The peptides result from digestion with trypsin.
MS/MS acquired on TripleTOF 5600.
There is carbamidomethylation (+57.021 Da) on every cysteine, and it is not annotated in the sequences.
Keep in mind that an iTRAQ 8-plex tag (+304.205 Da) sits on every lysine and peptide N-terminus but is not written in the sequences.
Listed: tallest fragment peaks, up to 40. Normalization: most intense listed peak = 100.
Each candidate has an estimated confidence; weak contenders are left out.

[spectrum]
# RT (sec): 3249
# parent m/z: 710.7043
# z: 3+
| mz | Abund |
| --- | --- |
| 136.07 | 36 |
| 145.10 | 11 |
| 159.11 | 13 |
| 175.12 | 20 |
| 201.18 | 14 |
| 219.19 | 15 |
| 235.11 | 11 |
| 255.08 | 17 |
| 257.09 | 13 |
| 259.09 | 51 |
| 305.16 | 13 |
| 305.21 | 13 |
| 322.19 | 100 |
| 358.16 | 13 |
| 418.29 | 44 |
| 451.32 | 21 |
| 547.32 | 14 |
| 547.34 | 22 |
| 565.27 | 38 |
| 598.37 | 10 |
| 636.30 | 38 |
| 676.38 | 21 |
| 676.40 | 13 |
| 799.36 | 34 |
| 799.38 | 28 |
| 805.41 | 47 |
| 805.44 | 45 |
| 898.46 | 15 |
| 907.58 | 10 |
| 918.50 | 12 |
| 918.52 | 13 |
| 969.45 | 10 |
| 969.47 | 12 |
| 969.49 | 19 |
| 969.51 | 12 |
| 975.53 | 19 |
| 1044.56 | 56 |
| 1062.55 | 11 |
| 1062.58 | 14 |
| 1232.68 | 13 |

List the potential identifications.
  IEEELGSVRYAGEAFR, 0.99

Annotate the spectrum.
136.07 -> imm Y, 175.12 -> y(1), 235.11 -> int YA, 305.16 -> y(2)-NH3, 322.19 -> y(2), 418.29 -> b(1), 547.34 -> b(2), 676.38 -> b(3), 805.41 -> b(4), 918.50 -> b(5), 969.49 -> y(8), 969.51 -> b(15)-H2O++, 975.53 -> b(6), 1044.56 -> b(7)-H2O, 1062.55 -> b(7)

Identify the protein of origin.
phosphopyruvate hydratase (Ahy_B10g105156, A0A444X7E6), residues 473 to 488 (other genes whose proteins hold it: 1).

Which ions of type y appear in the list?
y1, y2 and y8.

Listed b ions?
b1, b2, b3, b4, b5, b6 and b7.